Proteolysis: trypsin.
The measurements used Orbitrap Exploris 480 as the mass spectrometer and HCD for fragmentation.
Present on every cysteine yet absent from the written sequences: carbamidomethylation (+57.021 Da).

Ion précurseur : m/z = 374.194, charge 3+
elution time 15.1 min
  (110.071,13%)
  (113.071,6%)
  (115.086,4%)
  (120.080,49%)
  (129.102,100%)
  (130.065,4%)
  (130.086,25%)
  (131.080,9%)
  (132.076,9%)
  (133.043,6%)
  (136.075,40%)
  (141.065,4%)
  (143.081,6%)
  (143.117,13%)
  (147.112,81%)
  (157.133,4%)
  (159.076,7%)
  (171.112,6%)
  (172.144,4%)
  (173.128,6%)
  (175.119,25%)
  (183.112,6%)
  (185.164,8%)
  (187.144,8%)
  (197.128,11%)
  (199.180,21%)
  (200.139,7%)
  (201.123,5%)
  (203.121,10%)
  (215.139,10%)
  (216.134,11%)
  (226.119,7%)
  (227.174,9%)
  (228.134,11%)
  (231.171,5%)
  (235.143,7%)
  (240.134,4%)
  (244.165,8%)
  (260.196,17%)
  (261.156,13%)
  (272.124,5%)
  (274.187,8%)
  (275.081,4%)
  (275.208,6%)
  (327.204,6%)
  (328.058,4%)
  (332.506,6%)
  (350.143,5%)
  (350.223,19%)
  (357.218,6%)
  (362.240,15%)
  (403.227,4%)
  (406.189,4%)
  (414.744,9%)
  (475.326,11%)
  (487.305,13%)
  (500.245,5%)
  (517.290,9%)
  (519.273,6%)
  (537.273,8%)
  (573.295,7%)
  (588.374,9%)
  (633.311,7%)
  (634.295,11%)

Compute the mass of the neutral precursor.
It comes to 1119.560 Da, via (m/z − 1.00728) × 3.

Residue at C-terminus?
K (lysine).

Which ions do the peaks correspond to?
y1: 147.112
y2: 275.208
y3: 362.240
y4: 475.326
b2: 275.081
y1-H2O: 129.102
y1-NH3: 130.086
y6-H2O++: 350.223
y7-H2O++: 414.744
immonium C(cam): 133.043

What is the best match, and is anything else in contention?
NCEELLSKK
How sure: confident

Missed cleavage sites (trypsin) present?
Yes, 1; the enzyme did not cut after K8.

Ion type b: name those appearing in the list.
b2.

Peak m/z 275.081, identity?
The peak at m/z 275.081 belongs to b2, i.e. the first 2 residues (NC), charge 1+.